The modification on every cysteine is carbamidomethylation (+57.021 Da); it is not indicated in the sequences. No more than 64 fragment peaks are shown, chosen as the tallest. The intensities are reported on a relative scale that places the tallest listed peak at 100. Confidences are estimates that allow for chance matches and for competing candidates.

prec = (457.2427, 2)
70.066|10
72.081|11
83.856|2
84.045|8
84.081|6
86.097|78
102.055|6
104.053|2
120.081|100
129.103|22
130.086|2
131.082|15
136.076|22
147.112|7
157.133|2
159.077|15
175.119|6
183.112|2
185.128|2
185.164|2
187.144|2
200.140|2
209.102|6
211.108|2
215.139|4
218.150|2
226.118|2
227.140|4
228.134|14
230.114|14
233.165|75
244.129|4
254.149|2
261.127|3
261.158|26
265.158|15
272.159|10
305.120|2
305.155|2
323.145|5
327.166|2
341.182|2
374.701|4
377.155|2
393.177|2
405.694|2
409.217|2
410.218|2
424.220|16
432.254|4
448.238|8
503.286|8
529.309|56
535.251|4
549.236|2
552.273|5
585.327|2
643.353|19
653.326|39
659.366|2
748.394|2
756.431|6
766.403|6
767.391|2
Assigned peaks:
| m/z | ion |
|---|---|
| 84.05 | immonium Q-NH3 |
| 84.08 | immonium K-NH3 |
| 86.10 | immonium L/I |
| 120.08 | immonium F |
| 129.10 | y1-H2O |
| 130.09 | y1-NH3 |
| 136.08 | immonium Y |
| 147.11 | y1 |
| 187.14 | internal-LT-CO |
| 215.14 | internal-LT |
| 230.11 | internal-TQ |
| 233.17 | a2 |
| 244.13 | y2-NH3 |
| 261.16 | b2 |
| 327.17 | y5²⁺ |
| 374.70 | y6-H2O²⁺ |
| 393.18 | internal-TQY |
| 424.22 | y3 |
| 448.24 | parent-H2O²⁺ |
| 535.25 | y4-NH3 |
| 552.27 | y4 |
| 653.33 | b5 |
| 748.39 | y6-H2O |
| 766.40 | y6 |
Putative IDs: {"FLTQYNK": "very high, 99%"}
PTMs: none
Calculated mass: 912.4705 Da
Precursor mass error: +0.4 ppm
Backbone bonds with an ion: 6 of 6
Protein's organism: Psylliodes chrysocephalus
Measured neutral mass: 912.471 Da
Residues whose order the peaks leave open: none
Probably co-isolated: SALNPSGIR, 2+, precursor 457.76. Ions: b2 159.08, y1 175.12, b3 272.16, y4 432.25, y5 529.31, y6 643.35, y7 756.43

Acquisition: organism=Psylliodes chrysocephalus. Recorded for this sample: material: whole body, adult females (pool of 4). Digestion was done with trypsin. Fragment spectra were generated by HCD and measured on Q Exactive.